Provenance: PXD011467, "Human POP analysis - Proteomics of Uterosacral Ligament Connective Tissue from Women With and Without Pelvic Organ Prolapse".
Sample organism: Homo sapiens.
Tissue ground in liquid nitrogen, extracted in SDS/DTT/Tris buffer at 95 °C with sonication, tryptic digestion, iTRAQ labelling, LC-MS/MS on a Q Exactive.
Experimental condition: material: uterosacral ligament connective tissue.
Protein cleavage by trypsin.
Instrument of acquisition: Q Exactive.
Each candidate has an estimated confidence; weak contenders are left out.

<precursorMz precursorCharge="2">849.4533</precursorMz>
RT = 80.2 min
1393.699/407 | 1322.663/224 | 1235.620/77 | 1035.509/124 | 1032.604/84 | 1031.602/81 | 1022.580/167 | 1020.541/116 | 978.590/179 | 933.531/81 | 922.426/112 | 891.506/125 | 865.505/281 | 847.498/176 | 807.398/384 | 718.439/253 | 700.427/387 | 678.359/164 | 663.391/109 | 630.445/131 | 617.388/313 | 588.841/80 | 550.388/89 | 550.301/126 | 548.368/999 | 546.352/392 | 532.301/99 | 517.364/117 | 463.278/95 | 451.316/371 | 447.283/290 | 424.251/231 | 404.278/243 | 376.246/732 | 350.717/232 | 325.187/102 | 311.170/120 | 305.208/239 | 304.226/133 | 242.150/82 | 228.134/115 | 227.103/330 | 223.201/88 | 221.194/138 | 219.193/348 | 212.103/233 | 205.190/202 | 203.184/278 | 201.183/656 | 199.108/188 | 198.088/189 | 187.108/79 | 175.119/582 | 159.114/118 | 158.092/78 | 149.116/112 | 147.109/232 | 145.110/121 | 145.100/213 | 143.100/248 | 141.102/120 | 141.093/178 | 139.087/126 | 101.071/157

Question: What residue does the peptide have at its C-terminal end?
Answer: R = arginine.

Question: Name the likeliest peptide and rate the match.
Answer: (itraq8)-ASSIIDELFQDR
P(correct): 0.99

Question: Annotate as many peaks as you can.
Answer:
imm(Q): 101.071
y1-NH3: 158.092
y1: 175.119
b1: 376.246
b2: 463.278
b3-H2O: 532.301
b4: 663.391
y5: 678.359
y6: 807.398
b6: 891.506
y7: 922.426
b7: 1020.541
y8: 1035.509
y10: 1235.620
y11: 1322.663

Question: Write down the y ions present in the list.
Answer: y1, y5, y6, y7, y8, y10 and y11.

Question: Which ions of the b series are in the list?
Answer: b1, b2, b4, b6 and b7.

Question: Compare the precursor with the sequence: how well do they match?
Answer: Referenced to the computed m/z of 849.4542, the error is -1.1 ppm.